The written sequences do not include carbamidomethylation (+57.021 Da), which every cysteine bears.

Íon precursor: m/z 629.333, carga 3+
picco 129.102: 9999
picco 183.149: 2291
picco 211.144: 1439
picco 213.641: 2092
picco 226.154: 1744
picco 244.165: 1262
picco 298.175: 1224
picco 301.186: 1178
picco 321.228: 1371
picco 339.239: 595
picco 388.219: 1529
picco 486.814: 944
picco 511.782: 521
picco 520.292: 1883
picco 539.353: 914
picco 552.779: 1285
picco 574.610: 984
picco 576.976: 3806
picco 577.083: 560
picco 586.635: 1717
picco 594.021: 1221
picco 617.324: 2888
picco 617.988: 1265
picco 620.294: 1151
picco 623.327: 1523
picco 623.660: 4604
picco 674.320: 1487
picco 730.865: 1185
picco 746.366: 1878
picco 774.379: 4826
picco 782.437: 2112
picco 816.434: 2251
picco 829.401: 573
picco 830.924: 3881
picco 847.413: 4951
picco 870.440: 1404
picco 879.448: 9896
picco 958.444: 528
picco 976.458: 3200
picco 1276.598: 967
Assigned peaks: 244.165: y2 +PK; 301.186: y3 +G; 388.219: y4 +S; 617.324: y6 +TQ; 746.366: y7 +E; 847.413: y8 +T; 976.458: y9 +E; 552.779: y10²⁺ +K; 1276.598: y12 +GD; 674.320: y13²⁺ +A; 730.865: y14²⁺ +L; 774.379: y15²⁺ +S; 830.924: y16²⁺ +L; 879.448: y17²⁺ +P; 586.635: y17³⁺; 226.154: b2 +KP; 339.239: b3 +L; 213.641: b4²⁺ +S; 539.353: b5 +L; 782.437: b8 +AGD; 520.292: b10²⁺ +KE; 870.440: b17²⁺; 129.102: y1-H2O; 829.401: y8-H2O; 958.444: y9-H2O; 321.228: b3-H2O; 511.782: b10-NH3²⁺; 623.327: precursor-H2O³⁺; 623.660: precursor-NH3³⁺; 183.149: PL-CO internal; 211.144: PL internal; 298.175: PLS internal
Proposed sequence: KPLSLAGDKETETQSGPK - very high
Mods: none | Elemental formula: C80H136N22O30 | Intensity explained: 86% | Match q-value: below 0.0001 | Observed mass: 1884.977 Da

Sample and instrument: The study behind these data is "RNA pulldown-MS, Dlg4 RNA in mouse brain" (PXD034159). Sample species: Mus musculus. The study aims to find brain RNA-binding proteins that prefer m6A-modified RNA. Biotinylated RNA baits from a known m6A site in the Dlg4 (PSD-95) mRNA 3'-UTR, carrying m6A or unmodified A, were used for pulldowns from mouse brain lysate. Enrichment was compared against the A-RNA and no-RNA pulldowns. Recorded for this sample: material: brain lysate; extract: RNA pulldown eluate (biotin elution). Protease used: trypsin. MS instrument: Q Exactive HF.